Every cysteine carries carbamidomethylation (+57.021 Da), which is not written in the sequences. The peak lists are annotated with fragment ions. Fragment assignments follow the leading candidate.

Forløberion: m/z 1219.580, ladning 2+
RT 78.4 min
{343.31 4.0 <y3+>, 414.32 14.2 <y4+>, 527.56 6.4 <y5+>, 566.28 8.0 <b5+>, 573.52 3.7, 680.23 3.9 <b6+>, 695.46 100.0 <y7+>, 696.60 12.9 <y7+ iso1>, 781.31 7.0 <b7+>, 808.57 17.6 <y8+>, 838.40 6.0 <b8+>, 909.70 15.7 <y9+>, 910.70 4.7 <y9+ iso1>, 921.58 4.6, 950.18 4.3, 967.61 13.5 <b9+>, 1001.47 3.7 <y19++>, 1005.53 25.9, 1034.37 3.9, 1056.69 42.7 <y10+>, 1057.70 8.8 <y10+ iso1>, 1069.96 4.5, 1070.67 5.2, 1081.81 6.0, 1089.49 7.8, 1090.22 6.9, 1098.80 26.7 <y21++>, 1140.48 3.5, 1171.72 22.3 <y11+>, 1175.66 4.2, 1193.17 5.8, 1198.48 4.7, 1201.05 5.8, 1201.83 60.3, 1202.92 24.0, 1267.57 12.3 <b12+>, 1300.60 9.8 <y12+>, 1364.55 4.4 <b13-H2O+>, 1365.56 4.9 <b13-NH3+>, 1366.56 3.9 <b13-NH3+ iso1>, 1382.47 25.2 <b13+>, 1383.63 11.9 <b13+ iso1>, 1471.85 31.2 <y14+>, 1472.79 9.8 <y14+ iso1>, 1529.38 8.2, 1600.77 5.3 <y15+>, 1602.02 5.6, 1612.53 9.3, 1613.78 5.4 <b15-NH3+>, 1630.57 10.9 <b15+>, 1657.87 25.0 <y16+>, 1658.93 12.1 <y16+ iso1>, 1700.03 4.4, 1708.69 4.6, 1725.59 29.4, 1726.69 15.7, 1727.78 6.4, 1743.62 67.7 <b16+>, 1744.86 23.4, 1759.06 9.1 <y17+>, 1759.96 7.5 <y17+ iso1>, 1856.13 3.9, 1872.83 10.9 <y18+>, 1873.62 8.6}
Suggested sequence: LEGHENTGEGNEDFTLPAIAPAR (confident)
Modified residues: none | Molecular formula: C104H160N30O38 | Bond coverage: 16 of 22 | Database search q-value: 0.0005 | Species: Saccharomyces cerevisiae | Precursor neutral mass: 2437.145 Da

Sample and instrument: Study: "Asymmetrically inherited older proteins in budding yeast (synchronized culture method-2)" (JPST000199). Taxon: Saccharomyces cerevisiae. Sample conditions: run type: fraction series; material: daughter cells; time: one synchronized cell cycle from virgin G1 cells; fraction: 3. The protease here was trypsin. Mass spectrometer: LTQ Orbitrap. Expect fragment mass errors of up to 0.5 m/z.